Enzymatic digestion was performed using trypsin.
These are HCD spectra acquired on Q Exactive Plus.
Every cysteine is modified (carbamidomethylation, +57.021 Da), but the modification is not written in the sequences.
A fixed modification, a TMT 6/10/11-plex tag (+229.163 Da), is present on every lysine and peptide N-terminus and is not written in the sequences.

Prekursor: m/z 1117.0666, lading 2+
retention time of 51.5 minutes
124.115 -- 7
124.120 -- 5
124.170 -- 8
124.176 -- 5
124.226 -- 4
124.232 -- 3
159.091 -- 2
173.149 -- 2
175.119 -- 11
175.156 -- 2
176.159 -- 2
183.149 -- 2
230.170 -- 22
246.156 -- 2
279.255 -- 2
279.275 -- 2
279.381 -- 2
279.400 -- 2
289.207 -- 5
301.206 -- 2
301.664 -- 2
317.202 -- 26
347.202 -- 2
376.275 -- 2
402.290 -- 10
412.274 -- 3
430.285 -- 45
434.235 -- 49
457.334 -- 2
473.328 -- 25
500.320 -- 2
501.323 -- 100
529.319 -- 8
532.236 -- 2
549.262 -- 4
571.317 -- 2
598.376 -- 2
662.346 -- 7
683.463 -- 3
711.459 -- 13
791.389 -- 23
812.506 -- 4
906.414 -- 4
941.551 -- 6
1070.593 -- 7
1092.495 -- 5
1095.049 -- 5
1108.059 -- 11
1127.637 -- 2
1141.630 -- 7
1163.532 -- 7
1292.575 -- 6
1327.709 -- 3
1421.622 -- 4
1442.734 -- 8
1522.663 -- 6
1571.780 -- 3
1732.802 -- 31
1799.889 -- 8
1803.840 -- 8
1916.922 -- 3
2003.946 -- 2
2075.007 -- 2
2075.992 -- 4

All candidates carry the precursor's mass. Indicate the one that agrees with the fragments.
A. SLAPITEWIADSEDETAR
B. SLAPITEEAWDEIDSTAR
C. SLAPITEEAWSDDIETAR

SLAPITEEAWDEIDSTAR, option B. Matched fragment ions of the b and y series: 17 for A, 29 for B and 22 for C.

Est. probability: 99%
Annotation: 175.119 [y1] | 246.156 [y2] | 347.202 [y3] | 434.235 [y4] | 549.262 [y5] | 662.346 [y6] | 791.389 [y7] | 906.414 [y8] | 1092.495 [y9] | 1163.532 [y10] | 1292.575 [y11] | 1421.622 [y12] | 1522.663 [y13] | 1732.802 [y15] | 1803.840 [y16] | 1916.922 [y17] | 317.202 [b1] | 430.285 [b2] | 501.323 [b3] | 598.376 [b4] | 711.459 [b5] | 812.506 [b6] | 941.551 [b7] | 1070.593 [b8] | 1141.630 [b9] | 1327.709 [b10] | 1442.734 [b11] | 1571.780 [b12] | 1799.889 [b14] | 532.236 [y5-NH3] | 412.274 [b2-H2O] | 289.207 [a1] | 402.290 [a2] | 473.328 [a3] | 683.463 [a5] | 1108.059 [p-H2O²⁺] | 159.091 [imm W] | 230.170 [cleaved tag]